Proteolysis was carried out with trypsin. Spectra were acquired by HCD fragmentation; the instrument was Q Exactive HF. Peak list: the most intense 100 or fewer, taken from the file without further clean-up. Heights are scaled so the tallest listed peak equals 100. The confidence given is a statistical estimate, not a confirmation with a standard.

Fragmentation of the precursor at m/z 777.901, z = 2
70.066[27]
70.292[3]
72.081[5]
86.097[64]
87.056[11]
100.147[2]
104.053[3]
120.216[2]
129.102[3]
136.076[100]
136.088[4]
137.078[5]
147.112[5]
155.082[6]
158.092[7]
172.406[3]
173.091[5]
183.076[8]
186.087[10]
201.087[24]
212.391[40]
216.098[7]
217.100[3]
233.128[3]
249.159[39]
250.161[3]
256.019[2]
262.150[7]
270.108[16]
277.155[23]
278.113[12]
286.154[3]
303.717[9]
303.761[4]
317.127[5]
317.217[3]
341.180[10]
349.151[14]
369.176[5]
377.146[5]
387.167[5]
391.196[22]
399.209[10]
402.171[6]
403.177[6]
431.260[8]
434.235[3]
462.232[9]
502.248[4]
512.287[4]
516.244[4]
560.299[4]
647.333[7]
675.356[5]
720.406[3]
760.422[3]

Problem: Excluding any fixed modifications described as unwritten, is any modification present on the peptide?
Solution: None.

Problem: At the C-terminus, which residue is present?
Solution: Lysine, K.

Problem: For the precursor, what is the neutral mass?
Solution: From (m/z − 1.00728) × 2 we get 1553.787 Da.

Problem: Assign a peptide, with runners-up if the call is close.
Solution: IYNAMTTLSENAVK, 90%

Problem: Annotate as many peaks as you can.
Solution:
Imm-V 72.081
Imm-L/I 86.097
Imm-N 87.056
Imm-M 104.053
y1-H2O 129.102
Imm-Y 136.076
Imm-Y M+1 137.078
y1 147.112
internal NA-CO 158.092
internal NA 186.087
a2 249.159
a2 M+1 250.161
b2 277.155
internal YN 278.113
internal NAM 317.127
y3 317.217
internal YNA 349.151
b3 391.196
y4 431.260
a4 434.235
b4 462.232
y5 560.299
y6 647.333
y7 760.422

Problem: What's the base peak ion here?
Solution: The signal at m/z 136.076 is annotated Imm-Y: the immonium ion of tyrosine.

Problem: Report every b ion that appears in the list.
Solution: b2, b3 and b4.